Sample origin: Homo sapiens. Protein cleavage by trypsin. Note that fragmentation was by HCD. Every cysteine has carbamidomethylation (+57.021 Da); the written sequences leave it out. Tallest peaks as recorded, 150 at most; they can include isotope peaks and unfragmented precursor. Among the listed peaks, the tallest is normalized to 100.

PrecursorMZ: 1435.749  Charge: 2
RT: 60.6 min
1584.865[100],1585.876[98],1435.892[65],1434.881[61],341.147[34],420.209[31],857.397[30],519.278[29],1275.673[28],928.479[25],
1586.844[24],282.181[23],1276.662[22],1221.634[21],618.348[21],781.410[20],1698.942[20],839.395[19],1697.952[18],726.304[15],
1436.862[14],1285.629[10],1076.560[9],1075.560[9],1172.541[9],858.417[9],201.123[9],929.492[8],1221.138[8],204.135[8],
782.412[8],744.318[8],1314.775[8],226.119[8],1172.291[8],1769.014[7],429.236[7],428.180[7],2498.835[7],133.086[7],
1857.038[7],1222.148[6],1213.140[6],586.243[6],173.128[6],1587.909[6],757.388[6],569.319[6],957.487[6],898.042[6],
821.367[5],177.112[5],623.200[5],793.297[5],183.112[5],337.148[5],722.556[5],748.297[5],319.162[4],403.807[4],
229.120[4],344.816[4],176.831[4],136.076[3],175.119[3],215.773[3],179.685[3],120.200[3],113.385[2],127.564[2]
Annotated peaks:
mz,ion
204.135,y2 +GK
319.162,y3 +D
420.209,y4 +T
519.278,y5 +V
618.348,y6 +V
781.410,y7 +Y
928.479,y8 +F
1275.673,y11 +SLF
1584.865,y14 +PLV
1697.952,y15 +L
1221.138,y23^2+
201.123,b2 +VT
429.236,b4 +VE
1172.541,b12
1285.629,b13 +L
183.112,b2-H2O
282.181,b3-H2O
173.128,a2
226.119,internal-PQ
229.120,internal-VE
341.147,internal-PQD
428.180,internal-PQDS
136.076,immonium Y
782.412,y7 M+1
1221.634,y23^2+ M+1
1585.876,y14 M+1
1698.942,y15 M+1
Plausible peptides:
1. VTVEPQDSGTSALPLVSLFFYVVTDGK with an M+1 precursor | 90%
PTMs: none; Matched intensity: 56%; Bonds covered: 12 of 26; Protein: Mannosyl-oligosaccharide glucosidase (MOGS, Q13724); Organism: Homo sapiens; Precursor neutral mass: 2869.483 Da (M+1 peak); Stretches of unproven order: V1-T2, V3-E4, P5-A12, P14-V16, S17-F19, G26-K27